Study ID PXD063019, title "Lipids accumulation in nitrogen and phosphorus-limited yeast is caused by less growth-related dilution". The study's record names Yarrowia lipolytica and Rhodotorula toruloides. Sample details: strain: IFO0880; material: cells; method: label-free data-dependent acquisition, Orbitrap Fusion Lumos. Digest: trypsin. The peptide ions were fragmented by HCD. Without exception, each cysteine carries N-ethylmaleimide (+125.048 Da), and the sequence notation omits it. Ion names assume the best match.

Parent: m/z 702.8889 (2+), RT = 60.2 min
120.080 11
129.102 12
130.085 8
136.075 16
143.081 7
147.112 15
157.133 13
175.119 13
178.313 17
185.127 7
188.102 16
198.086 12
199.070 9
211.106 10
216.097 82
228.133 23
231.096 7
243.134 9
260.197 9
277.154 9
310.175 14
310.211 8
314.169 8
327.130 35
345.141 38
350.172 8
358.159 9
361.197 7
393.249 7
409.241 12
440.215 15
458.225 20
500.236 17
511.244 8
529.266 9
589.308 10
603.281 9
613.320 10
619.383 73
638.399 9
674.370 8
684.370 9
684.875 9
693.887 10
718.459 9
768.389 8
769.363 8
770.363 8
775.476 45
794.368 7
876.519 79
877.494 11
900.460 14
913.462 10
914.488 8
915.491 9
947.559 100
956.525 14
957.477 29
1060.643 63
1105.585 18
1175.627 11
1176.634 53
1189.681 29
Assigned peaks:
m/z 147.112: y1 +K
m/z 310.175: y2 +Y
m/z 409.241: y3 +V
m/z 619.383: y5 +PI
m/z 718.459: y6 +V
m/z 775.476: y7 +G
m/z 876.519: y8 +T
m/z 947.559: y9 +A
m/z 1060.643: y10 +L
m/z 1189.681: y11 +E
m/z 216.097: b2 +NT
m/z 345.141: b3 +E
m/z 458.225: b4 +L
m/z 529.266: b5 +A
m/z 129.102: y1-H2O
m/z 130.085: y1-NH3
m/z 198.086: b2-H2O
m/z 199.070: b2-NH3
m/z 327.130: b3-H2O
m/z 440.215: b4-H2O
m/z 511.244: b5-H2O
m/z 768.389: b8-H2O
m/z 769.363: b8-NH3
m/z 188.102: a2
m/z 693.887: prec-H2O++
m/z 157.133: LA-CO internal
m/z 185.127: LA internal
m/z 231.096: TE internal
m/z 243.134: EL internal
m/z 310.211: VPI internal
m/z 314.169: ELA internal
m/z 136.075: imm. Y
Suggested sequence: NTELATGVPIVYK
Conf.: 0.99
Not ruled out: n/a
Modifications: none; Elemental formula: C64H105N15O20; Calculated mass: 1403.7660 Da; Precursor mass error: -2.0 ppm; Explained intensity: 66%; Bonds covered: 10 of 12; Measured neutral mass: 1403.763 Da; Cleavage: one end was not made by the enzyme; Order not shown by the fragments: N1-T2, P9-I10